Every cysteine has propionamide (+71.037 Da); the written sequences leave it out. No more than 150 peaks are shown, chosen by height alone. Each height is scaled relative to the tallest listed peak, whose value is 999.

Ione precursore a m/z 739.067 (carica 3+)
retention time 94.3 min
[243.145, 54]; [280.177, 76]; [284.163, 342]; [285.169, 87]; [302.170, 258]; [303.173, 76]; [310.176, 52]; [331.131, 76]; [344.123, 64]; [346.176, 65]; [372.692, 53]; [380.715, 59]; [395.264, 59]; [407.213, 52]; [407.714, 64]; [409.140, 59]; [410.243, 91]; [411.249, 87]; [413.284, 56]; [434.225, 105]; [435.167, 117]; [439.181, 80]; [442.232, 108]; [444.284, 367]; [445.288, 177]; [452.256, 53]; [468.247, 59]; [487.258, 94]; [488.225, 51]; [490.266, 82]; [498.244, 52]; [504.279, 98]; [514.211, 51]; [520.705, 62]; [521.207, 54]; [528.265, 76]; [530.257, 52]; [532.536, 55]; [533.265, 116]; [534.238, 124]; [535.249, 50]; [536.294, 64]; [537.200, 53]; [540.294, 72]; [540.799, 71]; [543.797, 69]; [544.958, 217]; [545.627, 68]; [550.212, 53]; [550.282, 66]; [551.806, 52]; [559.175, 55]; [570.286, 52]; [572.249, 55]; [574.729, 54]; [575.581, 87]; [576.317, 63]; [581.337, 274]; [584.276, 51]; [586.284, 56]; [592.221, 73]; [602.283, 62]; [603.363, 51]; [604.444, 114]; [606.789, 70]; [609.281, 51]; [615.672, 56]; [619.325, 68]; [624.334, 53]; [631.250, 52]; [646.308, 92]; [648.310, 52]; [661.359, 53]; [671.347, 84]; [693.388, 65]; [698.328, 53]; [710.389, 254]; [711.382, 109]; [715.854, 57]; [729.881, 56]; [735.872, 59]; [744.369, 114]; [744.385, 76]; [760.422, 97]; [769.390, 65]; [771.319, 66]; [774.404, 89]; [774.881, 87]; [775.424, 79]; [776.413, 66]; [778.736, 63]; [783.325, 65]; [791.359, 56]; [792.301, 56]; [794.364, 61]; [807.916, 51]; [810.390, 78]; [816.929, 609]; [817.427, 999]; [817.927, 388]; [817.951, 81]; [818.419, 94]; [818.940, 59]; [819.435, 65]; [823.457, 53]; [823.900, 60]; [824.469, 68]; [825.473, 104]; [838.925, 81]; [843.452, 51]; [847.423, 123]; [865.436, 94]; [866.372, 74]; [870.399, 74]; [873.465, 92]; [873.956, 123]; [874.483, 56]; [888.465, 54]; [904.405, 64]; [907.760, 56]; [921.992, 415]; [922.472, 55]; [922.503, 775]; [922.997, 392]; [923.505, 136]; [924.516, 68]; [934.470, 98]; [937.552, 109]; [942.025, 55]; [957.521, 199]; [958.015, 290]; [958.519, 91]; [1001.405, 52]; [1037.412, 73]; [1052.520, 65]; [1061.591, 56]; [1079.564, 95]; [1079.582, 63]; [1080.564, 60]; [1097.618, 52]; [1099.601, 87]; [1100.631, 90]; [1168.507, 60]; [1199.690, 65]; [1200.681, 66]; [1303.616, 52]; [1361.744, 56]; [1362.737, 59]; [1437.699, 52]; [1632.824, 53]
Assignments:
444.284  y4+
581.337  y5+
710.389  y6+
823.457  y7+
1099.601  y9+
1361.744  y11+
1632.824  y13+
816.929  y13++
873.465  y14++
921.992  y15++
957.521  y16++
302.170  b3+
807.916  y13-H2O++
284.163  b3-H2O+
452.256  b5-H2O+
395.264  LAPL internal
435.167  PCY internal
534.238  PCYV internal
744.369  PLPCYV internal
285.169  b3-H2O+ iso1
303.173  b3+ iso1
445.288  y4+ iso1
817.427  y13++ iso1
817.927  y13++ iso2
958.015  y16++ iso1
958.519  y16++ iso2
1362.737  y11+ iso1
Top hit: TSLAPLPCYVYLIEHPSLK (prob. 99%)
Modified residues: only the fixed ones; Molecular formula: C104H163N23O28S; Intensity explained: 37%; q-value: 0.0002; Source protein: Aspartoacylase (ASPA, P45381); Residues: 145-163; Organism: Homo sapiens; Measured neutral mass: 2214.179 Da; Residues whose order the peaks leave open: T1-L3, P7-C8, Y9-V10, Y11-L12, P16-K19

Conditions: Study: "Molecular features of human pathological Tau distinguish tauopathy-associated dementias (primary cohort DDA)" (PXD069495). Taxonomy: Homo sapiens. Conditions of this sample: material: cerebral cortex; clinical group: chronic traumatic encephalopathy; extract: sarkosyl-insoluble fraction. Protease for the digest: trypsin. Acquired on timsTOF Pro.